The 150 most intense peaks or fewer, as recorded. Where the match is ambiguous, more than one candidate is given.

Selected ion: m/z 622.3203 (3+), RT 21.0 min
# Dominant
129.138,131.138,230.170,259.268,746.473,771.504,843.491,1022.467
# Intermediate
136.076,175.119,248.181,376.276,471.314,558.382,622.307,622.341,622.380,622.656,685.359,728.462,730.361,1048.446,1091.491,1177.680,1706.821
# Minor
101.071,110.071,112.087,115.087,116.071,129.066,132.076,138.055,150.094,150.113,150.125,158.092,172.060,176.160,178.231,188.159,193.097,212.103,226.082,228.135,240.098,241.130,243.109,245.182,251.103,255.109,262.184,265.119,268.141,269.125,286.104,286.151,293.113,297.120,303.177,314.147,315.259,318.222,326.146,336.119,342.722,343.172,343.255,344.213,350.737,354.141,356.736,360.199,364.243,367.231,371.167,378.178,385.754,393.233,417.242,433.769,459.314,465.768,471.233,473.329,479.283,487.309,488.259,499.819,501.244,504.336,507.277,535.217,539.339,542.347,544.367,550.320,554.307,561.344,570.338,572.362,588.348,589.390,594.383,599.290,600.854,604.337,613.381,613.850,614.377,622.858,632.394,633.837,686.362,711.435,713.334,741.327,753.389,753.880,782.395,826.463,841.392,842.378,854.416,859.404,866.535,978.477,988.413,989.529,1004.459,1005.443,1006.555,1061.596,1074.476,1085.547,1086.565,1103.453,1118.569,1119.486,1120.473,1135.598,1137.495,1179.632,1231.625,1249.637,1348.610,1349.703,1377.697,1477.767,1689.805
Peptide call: [TMT6plex]-LQTRN[Deamidated]YENQQGQR - very strong
Chemical formula: C74[13C]4H126N25[15N]O27
Precursor mass error: +0.0 ppm
Matched intensity: 44%
Bonds covered: 12 of 12
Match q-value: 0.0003
Protein: Single-stranded DNA-binding protein A (ssbA, P37455)
Position in protein: 77-89
Protein's organism: Bacillus subtilis
Precursor neutral mass: 1863.939 Da
Order not fixed by the main ion series: none
Assigned peaks: immonium Q = 101.071; immonium R-NH3 = 112.087; reporter ion = 129.138; reporter ion = 131.138; immonium Y = 136.076; y1-NH3 = 158.092; y1 = 175.119; intact tag = 230.170; y2-NH3 = 286.151; y2 = 303.177; int. QQG = 314.147; a1 = 315.259; y3-NH3 = 343.172; b1 = 343.255; y3 = 360.199; int. NQQ = 371.167; y4-NH3 = 471.233; b2 = 471.314; y4 = 488.259; int. QTRN[Deamidated] = 501.244; int. YENQ = 535.217; a3 = 544.367; b3 = 572.362; y5-NH3 = 599.290; b4-NH3 = 711.435; y6-NH3 = 713.334; b4 = 728.462; y6 = 730.361; b10²⁺ = 753.389; b5-NH3 = 826.463; y7-H2O = 841.392; y7-NH3 = 842.378; b5 = 843.491; y7 = 859.404; b6-NH3 = 989.529; y8-H2O = 1004.459; y8-NH3 = 1005.443; b6 = 1006.555; y8 = 1022.467; b7-NH3 = 1118.569; y9-H2O = 1119.486; y9-NH3 = 1120.473; b7 = 1135.598; y9 = 1137.495; b8-H2O = 1231.625; b8 = 1249.637; a9 = 1349.703; b9 = 1377.697

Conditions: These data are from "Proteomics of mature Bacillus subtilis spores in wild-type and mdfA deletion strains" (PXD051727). The sample derives from Bacillus subtilis PY79. Sample conditions: strain: PY79; material: mature spores; extract: high pH reversed-phase peptide fraction; fraction: 2. Protease: trypsin. Instrument: Orbitrap Fusion.